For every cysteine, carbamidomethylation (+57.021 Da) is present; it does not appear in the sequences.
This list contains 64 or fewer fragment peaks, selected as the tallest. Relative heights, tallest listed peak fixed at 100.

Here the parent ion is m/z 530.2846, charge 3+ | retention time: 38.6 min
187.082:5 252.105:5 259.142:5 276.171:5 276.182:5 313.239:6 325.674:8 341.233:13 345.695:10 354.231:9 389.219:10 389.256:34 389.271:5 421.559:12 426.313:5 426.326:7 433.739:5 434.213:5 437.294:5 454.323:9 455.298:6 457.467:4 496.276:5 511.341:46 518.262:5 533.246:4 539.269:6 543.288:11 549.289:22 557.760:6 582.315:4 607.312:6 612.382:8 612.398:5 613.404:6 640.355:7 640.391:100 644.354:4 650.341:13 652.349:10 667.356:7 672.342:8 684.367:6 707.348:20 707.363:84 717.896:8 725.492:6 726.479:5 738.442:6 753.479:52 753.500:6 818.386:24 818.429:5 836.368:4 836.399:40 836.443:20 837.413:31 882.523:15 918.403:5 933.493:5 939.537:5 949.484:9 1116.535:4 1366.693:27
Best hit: RALLGEIEGTCITR (99%)
Modifications: only the fixed ones | Monoisotopic mass: 1587.8403 Da | Mass error: -5.2 ppm | Intensity explained: 52% | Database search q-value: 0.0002 | Protein: DNA-directed RNA polymerase subunit alpha (rpoA, P56762) | Precursor neutral mass: 1587.832 Da | Residues whose order the peaks leave open: R1-L3, T13-R14
Matched peaks:
m/z 276.171: y2
m/z 389.256: y3
m/z 549.289: y4
m/z 650.341: y5
m/z 325.674: y5^2+
m/z 707.348: y6
m/z 836.399: y7
m/z 949.484: y8
m/z 341.233: b3
m/z 454.323: b4
m/z 511.341: b5
m/z 640.391: b6
m/z 753.479: b7
m/z 882.523: b8
m/z 939.537: b9
m/z 259.142: y2-NH3
m/z 818.386: y7-H2O
m/z 672.342: y12-H2O^2+
m/z 437.294: b4-NH3
m/z 313.239: a3
m/z 426.326: a4

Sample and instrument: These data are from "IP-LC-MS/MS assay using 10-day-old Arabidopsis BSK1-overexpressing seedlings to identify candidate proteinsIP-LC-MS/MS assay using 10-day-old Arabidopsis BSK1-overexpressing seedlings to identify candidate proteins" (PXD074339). Origin (species): Arabidopsis thaliana. The study seeks proteins that interact with the kinase BSK1 in Arabidopsis. Enzyme: trypsin. MS2 spectra: CID, acquired on timsTOF Pro.